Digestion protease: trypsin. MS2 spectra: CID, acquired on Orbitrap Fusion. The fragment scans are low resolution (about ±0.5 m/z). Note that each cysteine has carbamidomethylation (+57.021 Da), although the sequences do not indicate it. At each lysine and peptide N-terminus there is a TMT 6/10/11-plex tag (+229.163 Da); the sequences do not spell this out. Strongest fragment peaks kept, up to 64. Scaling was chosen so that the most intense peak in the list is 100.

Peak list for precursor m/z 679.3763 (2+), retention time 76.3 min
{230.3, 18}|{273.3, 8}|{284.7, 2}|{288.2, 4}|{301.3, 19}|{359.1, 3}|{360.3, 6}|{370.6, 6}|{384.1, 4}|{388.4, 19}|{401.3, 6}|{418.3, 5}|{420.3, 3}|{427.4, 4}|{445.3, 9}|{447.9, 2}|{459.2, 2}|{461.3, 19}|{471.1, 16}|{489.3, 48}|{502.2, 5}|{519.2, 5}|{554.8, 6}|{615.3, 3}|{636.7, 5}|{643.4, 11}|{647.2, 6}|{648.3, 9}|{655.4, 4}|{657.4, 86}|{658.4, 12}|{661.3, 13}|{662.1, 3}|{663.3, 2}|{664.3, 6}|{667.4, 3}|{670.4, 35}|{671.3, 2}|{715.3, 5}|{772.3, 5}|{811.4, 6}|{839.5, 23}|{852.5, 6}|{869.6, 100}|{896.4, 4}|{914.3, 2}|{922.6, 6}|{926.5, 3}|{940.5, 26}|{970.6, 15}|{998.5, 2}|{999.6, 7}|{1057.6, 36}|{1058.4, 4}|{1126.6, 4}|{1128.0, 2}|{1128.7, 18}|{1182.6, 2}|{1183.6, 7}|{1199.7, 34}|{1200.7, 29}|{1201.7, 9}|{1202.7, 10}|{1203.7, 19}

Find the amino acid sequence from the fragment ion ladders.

The neutral mass of the precursor (m/z 679.3763, 2+) is 1356.738 Da.

The y ions, taken from the C-terminus, build up from water plus a proton (19.018):
y(n) 418.3: +399.3 = an unassigned stretch
y(n) 519.2: +100.9 = T
y(n) 869.6: +350.4 = an unassigned stretch
y(n) 970.6: +101.0 = T
y(n) 1057.6: +87.0 = S
Remainder from the last y ion to MH+: 300.1 = A with the terminal +229.16

b ladder from the N-terminus, baseline proton = 1.007:
b1 301.3: +300.3 = A with the terminal +229.16
b2 388.4: +87.1 = S
b3 489.3: +100.9 = T
b5 643.4: +154.1 = perhaps G + P (order unknown)
b7 839.5: +196.1 = perhaps P + V (order unknown)
b8 940.5: +101.0 = T
b9 1126.6: +186.1 = W
b10 1183.6: +57.0 = G
What remains between the final b ion and the whole peptide (MH+, less water)? 156.1 = R

Result: AST[gap 154.1][gap 196.1]TWGR, incomplete where a mass is shown.

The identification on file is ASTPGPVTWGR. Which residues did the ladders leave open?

PG accounts for the 154.1 gap (calc. 154.074).
PV accounts for the 196.1 gap (calc. 196.121).
Its calculated mass is 1356.735 Da, and the precursor gives 1356.738.

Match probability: 99%
Peak identities:
m/z 418.3: y3
m/z 519.2: y4
m/z 869.6: y8
m/z 970.6: y9
m/z 1057.6: y10
m/z 301.3: b1
m/z 388.4: b2
m/z 489.3: b3
m/z 643.4: b5
m/z 839.5: b7
m/z 940.5: b8
m/z 1126.6: b9
m/z 1183.6: b10
m/z 401.3: y3-17
m/z 502.2: y4-17
m/z 852.5: y8-17
m/z 922.6: b8-18
m/z 273.3: a1
m/z 360.3: a2
m/z 461.3: a3
m/z 670.4: p-18^2+
m/z 1058.4: y10 13C